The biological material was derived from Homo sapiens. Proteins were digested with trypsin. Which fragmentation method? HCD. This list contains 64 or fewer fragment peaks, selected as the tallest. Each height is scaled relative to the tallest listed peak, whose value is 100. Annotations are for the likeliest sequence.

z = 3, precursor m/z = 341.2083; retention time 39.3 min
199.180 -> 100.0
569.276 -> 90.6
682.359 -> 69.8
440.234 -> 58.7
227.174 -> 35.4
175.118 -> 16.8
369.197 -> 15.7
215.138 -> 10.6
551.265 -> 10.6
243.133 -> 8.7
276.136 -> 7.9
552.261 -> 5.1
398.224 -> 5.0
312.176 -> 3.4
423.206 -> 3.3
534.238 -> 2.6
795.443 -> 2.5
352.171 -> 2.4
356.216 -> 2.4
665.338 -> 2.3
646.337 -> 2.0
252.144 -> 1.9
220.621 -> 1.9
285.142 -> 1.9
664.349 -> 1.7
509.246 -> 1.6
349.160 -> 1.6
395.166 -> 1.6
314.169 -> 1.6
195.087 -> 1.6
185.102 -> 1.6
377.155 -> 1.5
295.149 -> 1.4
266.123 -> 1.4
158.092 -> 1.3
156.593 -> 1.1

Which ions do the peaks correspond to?
y1 +R	175.118
y2 +H	312.176
y2^2+	156.593
y3 +G	369.197
y3^2+	185.102
y4 +A	440.234
y4^2+	220.621
y5 +E	569.276
y5^2+	285.142
y6 +L	682.359
y7 +I	795.443
y7^2+	398.224
b2 +LL	227.174
y1-NH3	158.092
y2-NH3	295.149
y3-NH3	352.171
y4-NH3	423.206
y5-H2O	551.265
y5-H2O^2+	276.136
y6-H2O	664.349
y6-NH3	665.338
a2	199.180
int(GH)	195.087
int(LE-CO)	215.138
int(LE)	243.133
int(AGH)	266.123
int(LEA)	314.169
int(ILE)	356.216
int(EAGH)	395.166

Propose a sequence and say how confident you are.
LLILEAGHR (firm, 99%)

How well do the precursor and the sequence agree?
Calculation gives m/z 341.2099, hence an error of -4.8 ppm.

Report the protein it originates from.
Serine/threonine-protein kinase H2 (PSKH2, Q96QS6), residues 300 to 308.

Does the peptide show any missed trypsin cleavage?
Zero.